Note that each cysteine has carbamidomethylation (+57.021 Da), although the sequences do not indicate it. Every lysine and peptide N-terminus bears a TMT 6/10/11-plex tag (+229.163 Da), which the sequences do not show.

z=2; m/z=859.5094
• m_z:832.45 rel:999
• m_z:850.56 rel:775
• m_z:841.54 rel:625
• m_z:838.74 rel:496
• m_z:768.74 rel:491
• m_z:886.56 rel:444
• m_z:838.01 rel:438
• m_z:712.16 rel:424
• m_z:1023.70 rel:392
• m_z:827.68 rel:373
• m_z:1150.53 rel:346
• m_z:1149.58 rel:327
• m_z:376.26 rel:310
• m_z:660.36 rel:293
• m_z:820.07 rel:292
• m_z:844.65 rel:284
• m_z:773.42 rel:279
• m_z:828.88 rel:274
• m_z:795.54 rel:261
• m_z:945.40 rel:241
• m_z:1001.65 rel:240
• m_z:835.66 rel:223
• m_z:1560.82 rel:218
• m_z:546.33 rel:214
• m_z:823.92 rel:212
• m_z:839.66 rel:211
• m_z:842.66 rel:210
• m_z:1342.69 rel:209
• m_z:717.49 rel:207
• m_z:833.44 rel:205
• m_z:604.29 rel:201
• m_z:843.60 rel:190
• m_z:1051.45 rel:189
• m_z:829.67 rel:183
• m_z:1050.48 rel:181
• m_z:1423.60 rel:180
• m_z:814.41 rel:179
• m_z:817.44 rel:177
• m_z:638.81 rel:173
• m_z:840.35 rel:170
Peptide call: TSGELDIINGLK, 0.99
Mods: only the fixed ones; Elemental formula: C70[13C]8H134N16[15N]2O24; Error: +0.9 ppm; Intensity explained: 39%; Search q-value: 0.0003; Protein: Ubiquitin carboxyl-terminal hydrolase 16 (Usp16, Q99LG0); Protein positions: 568-579; Residues whose order the peaks leave open: T1-E4, G10-L11
Fragment assignments: 376.26: y1, 546.33: y3, 604.29: b4, 660.36: y4, 717.49: b5, 773.42: y5, 814.41: b6-H2O, 832.45: b6, 833.44: b6 13C, 850.56: precursor-H2O 2+, 886.56: y6, 945.40: b7, 1001.65: y7, 1342.69: b11

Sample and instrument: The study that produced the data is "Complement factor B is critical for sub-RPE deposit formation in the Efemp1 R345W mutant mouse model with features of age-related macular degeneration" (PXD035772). Source organism: Mus musculus. Protease: trypsin. The mass spectrometer used was Orbitrap Fusion Lumos, with CID as the fragmentation method. The fragment scans are low resolution (about ±0.5 m/z).